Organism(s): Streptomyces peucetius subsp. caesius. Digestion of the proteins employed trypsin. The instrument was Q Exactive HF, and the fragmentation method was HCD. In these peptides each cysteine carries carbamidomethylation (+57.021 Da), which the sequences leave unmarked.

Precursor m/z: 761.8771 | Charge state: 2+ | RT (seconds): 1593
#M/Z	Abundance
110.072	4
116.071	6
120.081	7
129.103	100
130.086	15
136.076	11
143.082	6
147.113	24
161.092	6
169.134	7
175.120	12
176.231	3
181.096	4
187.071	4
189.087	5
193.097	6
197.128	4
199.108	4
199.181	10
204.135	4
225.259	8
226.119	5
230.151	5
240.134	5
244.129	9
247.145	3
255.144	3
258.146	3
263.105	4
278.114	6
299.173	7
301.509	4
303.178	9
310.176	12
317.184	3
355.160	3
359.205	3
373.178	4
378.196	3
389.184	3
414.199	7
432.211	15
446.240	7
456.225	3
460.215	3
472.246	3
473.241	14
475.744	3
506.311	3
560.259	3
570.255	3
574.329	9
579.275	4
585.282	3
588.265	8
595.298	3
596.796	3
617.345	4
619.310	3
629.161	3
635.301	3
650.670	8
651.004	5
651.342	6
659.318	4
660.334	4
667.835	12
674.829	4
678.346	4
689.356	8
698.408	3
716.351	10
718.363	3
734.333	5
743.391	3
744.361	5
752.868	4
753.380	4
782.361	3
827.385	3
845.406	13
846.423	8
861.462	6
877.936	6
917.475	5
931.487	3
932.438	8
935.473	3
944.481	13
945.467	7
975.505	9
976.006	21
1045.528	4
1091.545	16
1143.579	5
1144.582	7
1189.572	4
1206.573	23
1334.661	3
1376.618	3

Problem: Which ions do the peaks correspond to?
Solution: 129.103 -> y1-18 | 147.113 -> y1 | 1206.573 -> y9 | 1091.545 -> y8 | 130.086 -> y1-17 | 432.211 -> b4 | 473.241 -> y3 | 845.406 -> y6 | 944.481 -> y7 | 310.176 -> y2 | 667.835 -> y10(2+) | 136.076 -> immonium Y | 716.351 -> y5 | 588.265 -> y4 | 120.081 -> immonium F | 414.199 -> b4-18 | 299.173 -> b3-18 | 161.092 -> a2 | 189.087 -> b2 | 917.475 -> b8-18 | 678.346 -> b6 | 659.318 -> y10-17(2+) | 660.334 -> b6-18 | 752.868 -> prec-18(2+) | 579.275 -> b5 | 1376.618 -> b11 | 1334.661 -> y10 | 718.363 -> y11(2+) | 827.385 -> y6-18 | 570.255 -> y4-18 | 935.473 -> b8 | 317.184 -> b3

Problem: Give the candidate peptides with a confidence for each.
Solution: STKDFVEKDYYK - 99%

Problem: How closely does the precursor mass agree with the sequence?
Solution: +3.0 ppm, based on a calculated m/z of 761.8748.

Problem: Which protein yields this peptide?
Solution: Chaperone protein DnaJ (dnaJ, A0ABY6IC53), residues 2 to 13.

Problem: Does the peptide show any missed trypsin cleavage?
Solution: 2 in total, after K3 and K8.

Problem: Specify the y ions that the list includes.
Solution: y1, y2, y3, y4, y5, y6, y7, y8, y9, y10 and y11.